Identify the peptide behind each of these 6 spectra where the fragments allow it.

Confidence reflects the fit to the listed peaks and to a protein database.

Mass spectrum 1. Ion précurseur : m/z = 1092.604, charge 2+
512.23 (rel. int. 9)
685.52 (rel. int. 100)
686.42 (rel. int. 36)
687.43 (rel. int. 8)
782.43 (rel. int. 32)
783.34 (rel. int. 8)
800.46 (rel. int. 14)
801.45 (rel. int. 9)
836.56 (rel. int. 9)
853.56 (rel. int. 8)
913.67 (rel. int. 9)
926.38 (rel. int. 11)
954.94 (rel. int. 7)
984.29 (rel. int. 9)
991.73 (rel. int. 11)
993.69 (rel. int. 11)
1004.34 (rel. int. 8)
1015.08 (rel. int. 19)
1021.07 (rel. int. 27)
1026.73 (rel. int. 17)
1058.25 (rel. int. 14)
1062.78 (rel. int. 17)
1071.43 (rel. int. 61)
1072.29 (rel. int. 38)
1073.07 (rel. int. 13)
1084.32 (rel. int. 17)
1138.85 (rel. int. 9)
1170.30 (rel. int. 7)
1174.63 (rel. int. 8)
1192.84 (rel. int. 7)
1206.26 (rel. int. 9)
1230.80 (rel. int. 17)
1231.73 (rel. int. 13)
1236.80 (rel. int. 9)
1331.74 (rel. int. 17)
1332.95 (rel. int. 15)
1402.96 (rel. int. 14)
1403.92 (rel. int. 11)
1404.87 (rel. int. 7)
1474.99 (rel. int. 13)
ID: [Carbamyl]-LLLEAQAATGFLLDPVKGER - long shot
Matched peaks:
512.23 (rel. int. 9) [b4]
685.52 (rel. int. 100) [y6]
686.42 (rel. int. 36) [y6 isotope]
687.43 (rel. int. 8) [unassigned]
782.43 (rel. int. 32) [b7]
783.34 (rel. int. 8) [b7 isotope]
800.46 (rel. int. 14) [y7]
801.45 (rel. int. 9) [y7 isotope]
836.56 (rel. int. 9) [b8-NH3]
853.56 (rel. int. 8) [b8]
913.67 (rel. int. 9) [y8]
926.38 (rel. int. 11) [unassigned]
954.94 (rel. int. 7) [unassigned]
984.29 (rel. int. 9) [unassigned]
991.73 (rel. int. 11) [unassigned]
993.69 (rel. int. 11) [b10-H2O]
1004.34 (rel. int. 8) [unassigned]
1015.08 (rel. int. 19) [unassigned]
1021.07 (rel. int. 27) [unassigned]
1026.73 (rel. int. 17) [y9]
1058.25 (rel. int. 14) [unassigned]
1062.78 (rel. int. 17) [unassigned]
1071.43 (rel. int. 61) [unassigned]
1072.29 (rel. int. 38) [unassigned]
1073.07 (rel. int. 13) [unassigned]
1084.32 (rel. int. 17) [unassigned]
1138.85 (rel. int. 9) [unassigned]
1170.30 (rel. int. 7) [unassigned]
1174.63 (rel. int. 8) [unassigned]
1192.84 (rel. int. 7) [unassigned]
1206.26 (rel. int. 9) [unassigned]
1230.80 (rel. int. 17) [y11]
1231.73 (rel. int. 13) [y11 isotope]
1236.80 (rel. int. 9) [unassigned]
1331.74 (rel. int. 17) [y12]
1332.95 (rel. int. 15) [unassigned]
1402.96 (rel. int. 14) [y13]
1403.92 (rel. int. 11) [y13 isotope]
1404.87 (rel. int. 7) [unassigned]
1474.99 (rel. int. 13) [unassigned]

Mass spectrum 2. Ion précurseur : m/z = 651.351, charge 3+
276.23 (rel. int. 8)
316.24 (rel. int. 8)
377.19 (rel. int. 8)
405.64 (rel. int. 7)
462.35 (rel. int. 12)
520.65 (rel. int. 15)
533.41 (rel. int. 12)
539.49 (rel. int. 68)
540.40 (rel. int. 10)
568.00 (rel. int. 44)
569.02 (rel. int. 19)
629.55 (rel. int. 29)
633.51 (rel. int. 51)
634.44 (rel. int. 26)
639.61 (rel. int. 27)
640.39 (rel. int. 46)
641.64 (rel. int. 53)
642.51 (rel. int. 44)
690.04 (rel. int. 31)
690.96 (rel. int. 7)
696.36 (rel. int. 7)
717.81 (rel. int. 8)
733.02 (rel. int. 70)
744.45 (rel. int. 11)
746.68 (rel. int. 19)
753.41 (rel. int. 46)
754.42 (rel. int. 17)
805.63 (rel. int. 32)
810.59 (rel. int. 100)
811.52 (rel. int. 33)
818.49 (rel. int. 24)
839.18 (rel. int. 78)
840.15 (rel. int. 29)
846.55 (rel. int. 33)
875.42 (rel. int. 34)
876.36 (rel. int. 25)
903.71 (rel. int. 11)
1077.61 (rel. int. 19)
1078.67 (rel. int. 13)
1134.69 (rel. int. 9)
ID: FKGQILM[Carbamidomethyl]PNIGYGSNKK - toss-up; alternatively [Carbamidomethyl]-FKGQILMPNIGYGSNKK - long shot; alternatively FKGQILMPNIGYGSNK[Carbamidomethyl]K - long shot
The doubt is over which residue is modified.
Matched peaks for the leading candidate:
276.23 (rel. int. 8) [b2]
316.24 (rel. int. 8) [b3-NH3]
377.19 (rel. int. 8) [y7++]
405.64 (rel. int. 7) [unassigned]
462.35 (rel. int. 12) [unassigned]
520.65 (rel. int. 15) [unassigned]
533.41 (rel. int. 12) [y5]
539.49 (rel. int. 68) [y10++]
540.40 (rel. int. 10) [unassigned]
568.00 (rel. int. 44) [unassigned]
569.02 (rel. int. 19) [unassigned]
629.55 (rel. int. 29) [unassigned]
633.51 (rel. int. 51) [y11++]
634.44 (rel. int. 26) [unassigned]
639.61 (rel. int. 27) [unassigned]
640.39 (rel. int. 46) [unassigned]
641.64 (rel. int. 53) [unassigned]
642.51 (rel. int. 44) [unassigned]
690.04 (rel. int. 31) [y12++]
690.96 (rel. int. 7) [unassigned]
696.36 (rel. int. 7) [y6]
717.81 (rel. int. 8) [unassigned]
733.02 (rel. int. 70) [unassigned]
744.45 (rel. int. 11) [unassigned]
746.68 (rel. int. 19) [y13++]
753.41 (rel. int. 46) [y7]
754.42 (rel. int. 17) [y7 isotope]
805.63 (rel. int. 32) [unassigned]
810.59 (rel. int. 100) [y14++]
811.52 (rel. int. 33) [unassigned]
818.49 (rel. int. 24) [unassigned]
839.18 (rel. int. 78) [y15++]
840.15 (rel. int. 29) [unassigned]
846.55 (rel. int. 33) [unassigned]
875.42 (rel. int. 34) [b7]
876.36 (rel. int. 25) [b7 isotope]
903.71 (rel. int. 11) [b16++]
1077.61 (rel. int. 19) [y10]
1078.67 (rel. int. 13) [y10 isotope]
1134.69 (rel. int. 9) [unassigned]

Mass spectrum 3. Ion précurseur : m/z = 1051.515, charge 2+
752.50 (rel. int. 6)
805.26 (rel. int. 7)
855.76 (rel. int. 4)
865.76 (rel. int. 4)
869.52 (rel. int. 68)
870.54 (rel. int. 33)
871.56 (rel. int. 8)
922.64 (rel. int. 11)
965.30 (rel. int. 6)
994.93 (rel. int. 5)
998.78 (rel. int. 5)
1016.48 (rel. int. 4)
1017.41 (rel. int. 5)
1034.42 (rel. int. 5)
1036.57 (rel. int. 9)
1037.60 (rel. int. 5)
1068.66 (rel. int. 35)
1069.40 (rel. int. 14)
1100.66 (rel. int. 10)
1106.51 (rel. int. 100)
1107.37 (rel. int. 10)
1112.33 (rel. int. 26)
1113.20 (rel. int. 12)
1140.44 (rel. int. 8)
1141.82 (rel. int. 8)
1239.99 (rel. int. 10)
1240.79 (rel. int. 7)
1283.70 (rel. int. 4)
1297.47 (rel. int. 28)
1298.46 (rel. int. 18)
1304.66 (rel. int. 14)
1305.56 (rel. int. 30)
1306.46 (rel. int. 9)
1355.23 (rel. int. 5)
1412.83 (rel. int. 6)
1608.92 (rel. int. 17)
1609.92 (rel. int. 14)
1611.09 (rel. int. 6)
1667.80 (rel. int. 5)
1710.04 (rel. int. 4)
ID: [Carbamidomethyl]-TSFTPVGDVFELNFMNVK - long shot
Matched peaks:
752.50 (rel. int. 6) [y6]
805.26 (rel. int. 7) [y14++]
855.76 (rel. int. 4) [y15++]
865.76 (rel. int. 4) [y7]
869.52 (rel. int. 68) [unassigned]
870.54 (rel. int. 33) [unassigned]
871.56 (rel. int. 8) [unassigned]
922.64 (rel. int. 11) [unassigned]
965.30 (rel. int. 6) [unassigned]
994.93 (rel. int. 5) [unassigned]
998.78 (rel. int. 5) [unassigned]
1016.48 (rel. int. 4) [unassigned]
1017.41 (rel. int. 5) [unassigned]
1034.42 (rel. int. 5) [unassigned]
1036.57 (rel. int. 9) [unassigned]
1037.60 (rel. int. 5) [unassigned]
1068.66 (rel. int. 35) [unassigned]
1069.40 (rel. int. 14) [unassigned]
1100.66 (rel. int. 10) [unassigned]
1106.51 (rel. int. 100) [unassigned]
1107.37 (rel. int. 10) [unassigned]
1112.33 (rel. int. 26) [unassigned]
1113.20 (rel. int. 12) [unassigned]
1140.44 (rel. int. 8) [unassigned]
1141.82 (rel. int. 8) [y9]
1239.99 (rel. int. 10) [unassigned]
1240.79 (rel. int. 7) [unassigned]
1283.70 (rel. int. 4) [unassigned]
1297.47 (rel. int. 28) [unassigned]
1298.46 (rel. int. 18) [unassigned]
1304.66 (rel. int. 14) [unassigned]
1305.56 (rel. int. 30) [unassigned]
1306.46 (rel. int. 9) [unassigned]
1355.23 (rel. int. 5) [unassigned]
1412.83 (rel. int. 6) [y12]
1608.92 (rel. int. 17) [y14]
1609.92 (rel. int. 14) [y14 isotope]
1611.09 (rel. int. 6) [unassigned]
1667.80 (rel. int. 5) [unassigned]
1710.04 (rel. int. 4) [y15]

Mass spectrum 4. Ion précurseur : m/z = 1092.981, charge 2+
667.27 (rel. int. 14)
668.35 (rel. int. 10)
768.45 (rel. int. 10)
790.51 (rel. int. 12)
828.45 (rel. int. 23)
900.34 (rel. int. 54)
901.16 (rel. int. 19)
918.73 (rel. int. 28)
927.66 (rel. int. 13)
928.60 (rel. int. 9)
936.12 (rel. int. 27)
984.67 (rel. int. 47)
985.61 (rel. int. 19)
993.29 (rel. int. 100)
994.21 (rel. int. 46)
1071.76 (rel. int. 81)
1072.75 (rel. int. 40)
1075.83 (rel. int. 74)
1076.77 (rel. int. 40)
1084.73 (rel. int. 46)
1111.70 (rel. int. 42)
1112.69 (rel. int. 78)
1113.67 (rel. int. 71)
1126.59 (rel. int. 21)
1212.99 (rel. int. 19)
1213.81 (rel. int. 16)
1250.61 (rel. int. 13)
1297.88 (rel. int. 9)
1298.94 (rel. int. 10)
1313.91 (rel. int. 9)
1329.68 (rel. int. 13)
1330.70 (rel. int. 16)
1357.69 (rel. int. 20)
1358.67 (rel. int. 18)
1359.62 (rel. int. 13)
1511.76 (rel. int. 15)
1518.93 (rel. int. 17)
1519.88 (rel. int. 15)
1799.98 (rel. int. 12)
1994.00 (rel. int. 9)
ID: unknown

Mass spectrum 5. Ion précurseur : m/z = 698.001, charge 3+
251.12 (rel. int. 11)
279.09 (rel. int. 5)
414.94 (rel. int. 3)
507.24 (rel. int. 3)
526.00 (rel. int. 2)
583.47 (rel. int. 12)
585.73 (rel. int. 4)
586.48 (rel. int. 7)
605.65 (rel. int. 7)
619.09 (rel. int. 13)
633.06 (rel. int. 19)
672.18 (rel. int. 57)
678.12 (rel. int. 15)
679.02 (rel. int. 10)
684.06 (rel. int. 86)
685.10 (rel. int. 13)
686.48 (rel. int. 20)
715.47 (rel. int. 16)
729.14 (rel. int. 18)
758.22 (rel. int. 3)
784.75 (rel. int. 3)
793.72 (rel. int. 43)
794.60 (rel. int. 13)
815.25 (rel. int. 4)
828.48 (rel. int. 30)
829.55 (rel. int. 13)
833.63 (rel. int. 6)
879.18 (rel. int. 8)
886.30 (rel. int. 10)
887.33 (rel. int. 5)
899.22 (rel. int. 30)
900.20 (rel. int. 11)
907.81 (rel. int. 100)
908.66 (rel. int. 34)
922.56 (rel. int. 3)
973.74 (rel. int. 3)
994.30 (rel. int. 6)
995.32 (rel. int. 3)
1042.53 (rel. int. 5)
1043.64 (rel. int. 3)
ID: DYGK[Carbamyl]ESQAKDVIEEYFK - very likely
Explained intensity: 46%
Cleavages seen: 10 of 16
Matched peaks:
251.12 (rel. int. 11) [a2]
279.09 (rel. int. 5) [b2]
414.94 (rel. int. 3) [unassigned]
507.24 (rel. int. 3) [b4]
526.00 (rel. int. 2) [b9++]
583.47 (rel. int. 12) [b10++]
585.73 (rel. int. 4) [unassigned]
586.48 (rel. int. 7) [unassigned]
605.65 (rel. int. 7) [y15+++]
619.09 (rel. int. 13) [unassigned]
633.06 (rel. int. 19) [b11++]
672.18 (rel. int. 57) [unassigned]
678.12 (rel. int. 15) [unassigned]
679.02 (rel. int. 10) [unassigned]
684.06 (rel. int. 86) [unassigned]
685.10 (rel. int. 13) [unassigned]
686.48 (rel. int. 20) [unassigned]
715.47 (rel. int. 16) [y5]
729.14 (rel. int. 18) [y12++]
758.22 (rel. int. 3) [unassigned]
784.75 (rel. int. 3) [unassigned]
793.72 (rel. int. 43) [y13++]
794.60 (rel. int. 13) [unassigned]
815.25 (rel. int. 4) [unassigned]
828.48 (rel. int. 30) [y6]
829.55 (rel. int. 13) [y6 isotope]
833.63 (rel. int. 6) [unassigned]
879.18 (rel. int. 8) [y14++]
886.30 (rel. int. 10) [unassigned]
887.33 (rel. int. 5) [unassigned]
899.22 (rel. int. 30) [unassigned]
900.20 (rel. int. 11) [unassigned]
907.81 (rel. int. 100) [y15++]
908.66 (rel. int. 34) [unassigned]
922.56 (rel. int. 3) [b8]
973.74 (rel. int. 3) [b16++]
994.30 (rel. int. 6) [unassigned]
995.32 (rel. int. 3) [unassigned]
1042.53 (rel. int. 5) [y8]
1043.64 (rel. int. 3) [y8 isotope]

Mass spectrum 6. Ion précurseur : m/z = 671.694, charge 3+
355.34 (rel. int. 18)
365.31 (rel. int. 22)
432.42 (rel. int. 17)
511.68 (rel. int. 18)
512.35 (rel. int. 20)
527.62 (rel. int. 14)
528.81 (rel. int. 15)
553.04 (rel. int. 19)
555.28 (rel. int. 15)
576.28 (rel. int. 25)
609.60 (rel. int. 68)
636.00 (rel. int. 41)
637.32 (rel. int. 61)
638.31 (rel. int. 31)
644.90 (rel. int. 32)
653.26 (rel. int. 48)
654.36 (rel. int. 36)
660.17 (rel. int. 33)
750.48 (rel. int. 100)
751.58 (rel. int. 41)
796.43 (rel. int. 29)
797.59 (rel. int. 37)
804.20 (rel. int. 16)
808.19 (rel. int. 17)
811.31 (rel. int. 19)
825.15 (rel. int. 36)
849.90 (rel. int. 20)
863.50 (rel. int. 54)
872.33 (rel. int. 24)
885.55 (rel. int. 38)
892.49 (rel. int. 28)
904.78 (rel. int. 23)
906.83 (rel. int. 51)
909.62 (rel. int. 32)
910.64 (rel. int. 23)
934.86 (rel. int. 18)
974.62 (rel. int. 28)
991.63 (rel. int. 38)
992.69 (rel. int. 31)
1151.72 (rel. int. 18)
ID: SNYFLK[Carbamyl]IIQLLDDYPK - very likely
Explained intensity: 59%
Cleavages seen: 10 of 15
Matched peaks:
355.34 (rel. int. 18) [unassigned]
365.31 (rel. int. 22) [b3]
432.42 (rel. int. 17) [y7++]
511.68 (rel. int. 18) [b8++]
512.35 (rel. int. 20) [unassigned]
527.62 (rel. int. 14) [unassigned]
528.81 (rel. int. 15) [unassigned]
553.04 (rel. int. 19) [y9++]
555.28 (rel. int. 15) [unassigned]
576.28 (rel. int. 25) [b9++]
609.60 (rel. int. 68) [y10++]
636.00 (rel. int. 41) [unassigned]
637.32 (rel. int. 61) [y5]
638.31 (rel. int. 31) [y5 isotope]
644.90 (rel. int. 32) [unassigned]
653.26 (rel. int. 48) [unassigned]
654.36 (rel. int. 36) [unassigned]
660.17 (rel. int. 33) [unassigned]
750.48 (rel. int. 100) [y6]
751.58 (rel. int. 41) [unassigned]
796.43 (rel. int. 29) [b6]
797.59 (rel. int. 37) [unassigned]
804.20 (rel. int. 16) [b13++]
808.19 (rel. int. 17) [unassigned]
811.31 (rel. int. 19) [unassigned]
825.15 (rel. int. 36) [y13++]
849.90 (rel. int. 20) [unassigned]
863.50 (rel. int. 54) [y7]
872.33 (rel. int. 24) [unassigned]
885.55 (rel. int. 38) [b14++]
892.49 (rel. int. 28) [b7-NH3]
904.78 (rel. int. 23) [unassigned]
906.83 (rel. int. 51) [y14++]
909.62 (rel. int. 32) [b7]
910.64 (rel. int. 23) [b7 isotope]
934.86 (rel. int. 18) [unassigned]
974.62 (rel. int. 28) [unassigned]
991.63 (rel. int. 38) [y8]
992.69 (rel. int. 31) [y8 isotope]
1151.72 (rel. int. 18) [unassigned]

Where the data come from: Organisms in this study: Homo sapiens and Mus musculus. The digesting enzyme was trypsin. Fragment m/z values are accurate only to about 0.5.